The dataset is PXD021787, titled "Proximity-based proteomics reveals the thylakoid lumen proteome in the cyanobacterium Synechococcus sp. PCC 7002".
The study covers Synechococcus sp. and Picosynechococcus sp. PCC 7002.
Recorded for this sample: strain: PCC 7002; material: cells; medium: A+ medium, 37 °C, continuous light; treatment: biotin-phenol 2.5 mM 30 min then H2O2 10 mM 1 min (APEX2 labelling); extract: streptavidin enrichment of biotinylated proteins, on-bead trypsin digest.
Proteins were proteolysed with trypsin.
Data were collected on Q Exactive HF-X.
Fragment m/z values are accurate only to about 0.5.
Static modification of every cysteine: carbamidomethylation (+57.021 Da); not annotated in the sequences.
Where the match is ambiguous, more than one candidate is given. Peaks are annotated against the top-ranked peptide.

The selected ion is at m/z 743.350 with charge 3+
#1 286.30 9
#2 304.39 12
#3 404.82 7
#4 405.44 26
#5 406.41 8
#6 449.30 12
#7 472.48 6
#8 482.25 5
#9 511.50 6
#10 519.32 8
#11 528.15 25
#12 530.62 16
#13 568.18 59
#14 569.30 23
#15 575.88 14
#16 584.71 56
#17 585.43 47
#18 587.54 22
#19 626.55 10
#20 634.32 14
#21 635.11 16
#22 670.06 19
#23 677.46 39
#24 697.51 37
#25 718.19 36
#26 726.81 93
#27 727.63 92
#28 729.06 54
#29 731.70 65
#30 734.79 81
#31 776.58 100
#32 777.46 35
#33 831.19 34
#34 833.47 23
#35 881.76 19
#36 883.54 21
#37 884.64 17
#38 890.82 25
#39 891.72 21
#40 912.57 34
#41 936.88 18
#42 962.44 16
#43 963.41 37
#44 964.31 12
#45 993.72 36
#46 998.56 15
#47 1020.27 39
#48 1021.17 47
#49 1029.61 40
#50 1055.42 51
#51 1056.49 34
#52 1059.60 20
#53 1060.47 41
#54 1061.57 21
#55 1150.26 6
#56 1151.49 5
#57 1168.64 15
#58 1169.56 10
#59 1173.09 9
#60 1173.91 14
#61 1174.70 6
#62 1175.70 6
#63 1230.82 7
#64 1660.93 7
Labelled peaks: 286.30 = b3 | 304.39 = y2 | 405.44 = y3 | 406.41 = y3 isotope | 449.30 = b4 | 519.32 = y9-H2O++ | 568.18 = y4 | 569.30 = y4 isotope | 575.88 = y10-H2O++ | 584.71 = y10++ | 587.54 = b11++ | 634.32 = y11++ | 670.06 = y12++ | 677.46 = b6 | 697.51 = y5 | 726.81 = y13++ | 776.58 = b7 or y14++ | 831.19 = b16++ | 881.76 = y16-H2O++ | 883.54 = y7 | 890.82 = y16++ | 912.57 = b17++ | 963.41 = b18++ | 998.56 = y8 | 1029.61 = y18++ | 1055.42 = y9 | 1056.49 = y9 isotope | 1060.47 = b10 | 1061.57 = b10 isotope | 1168.64 = y10 | 1169.56 = y10 isotope | 1173.91 = b11 | 1230.82 = b12 | 1660.93 = b16
Best hit: GIDYDLVNAVLGDDAEYTER, 99%
Explained intensity: 55%; Cleavages seen: 15 of 19; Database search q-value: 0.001; Source protein: Glycine--tRNA ligase beta subunit (glyS, B1XK79); Protein positions: 547-566